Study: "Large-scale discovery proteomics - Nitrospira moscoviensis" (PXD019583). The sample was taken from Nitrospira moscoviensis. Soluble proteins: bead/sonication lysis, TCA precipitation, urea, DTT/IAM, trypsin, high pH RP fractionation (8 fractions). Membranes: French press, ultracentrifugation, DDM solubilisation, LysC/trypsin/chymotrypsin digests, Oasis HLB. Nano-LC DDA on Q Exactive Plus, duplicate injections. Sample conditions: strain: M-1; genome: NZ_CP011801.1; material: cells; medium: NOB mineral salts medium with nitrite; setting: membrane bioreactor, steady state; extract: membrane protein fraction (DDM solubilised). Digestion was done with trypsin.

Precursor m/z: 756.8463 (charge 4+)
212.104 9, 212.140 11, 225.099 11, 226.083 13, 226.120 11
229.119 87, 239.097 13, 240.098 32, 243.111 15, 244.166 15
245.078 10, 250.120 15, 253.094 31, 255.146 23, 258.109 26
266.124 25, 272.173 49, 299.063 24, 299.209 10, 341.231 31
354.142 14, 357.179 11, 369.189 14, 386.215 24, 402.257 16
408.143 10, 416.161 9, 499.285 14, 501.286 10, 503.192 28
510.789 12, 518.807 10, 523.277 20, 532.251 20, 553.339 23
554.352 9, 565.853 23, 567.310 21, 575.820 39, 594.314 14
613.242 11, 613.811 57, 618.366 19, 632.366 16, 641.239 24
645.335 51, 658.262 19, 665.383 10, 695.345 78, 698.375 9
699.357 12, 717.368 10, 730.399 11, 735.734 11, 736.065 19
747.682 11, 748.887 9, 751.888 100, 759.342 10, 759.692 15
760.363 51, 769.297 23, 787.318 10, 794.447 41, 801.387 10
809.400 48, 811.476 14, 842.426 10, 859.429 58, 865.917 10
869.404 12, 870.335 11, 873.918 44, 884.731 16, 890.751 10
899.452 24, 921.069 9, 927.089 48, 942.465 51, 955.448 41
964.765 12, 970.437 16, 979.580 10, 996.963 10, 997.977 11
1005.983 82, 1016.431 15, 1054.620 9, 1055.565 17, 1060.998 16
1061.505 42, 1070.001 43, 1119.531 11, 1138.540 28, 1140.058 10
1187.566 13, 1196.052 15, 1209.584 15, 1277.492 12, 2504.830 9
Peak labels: y2 +PR 272.173; y3 +N 386.215; y4 +H 523.277; y5 +A 594.314; y7 +TF 842.426; y8 +G 899.452; y9 +R 1055.565; y11(2+) +GN 613.811; y12(2+) +Y 695.345; y13(2+) +L 751.888; y14(2+) +D 809.400; y15(2+) +E 873.918; y16(2+) +Y 955.448; y17(2+) +T 1005.983; y18(2+) +Q 1070.001; y19(2+) +H 1138.540; y20(2+) +D 1196.052; b2 +VE 229.119; b3 +Q 357.179; y2-NH3 255.146; y3-NH3 369.189; y11-NH3 1209.584; y17-H2O(2+) 996.963; y18-H2O(2+) 1060.998; y18-NH3(2+) 1061.505; internal NP 212.104; internal DH-CO 225.099; internal EQ-H2O 240.098; internal QN 243.111; internal ED 245.078; internal DH 253.094; internal EQ 258.109; internal HQ 266.124; internal YED 408.143; internal YDH 416.161
Matches: {"VEQNYDHQTYEDLYGNRGTFAHNPR": "99%"}
Elemental formula: C131H186N40O44
Calculated mass: 3023.3547 Da
Intensity explained: 49%
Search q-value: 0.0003
Precursor neutral mass: 3023.356 Da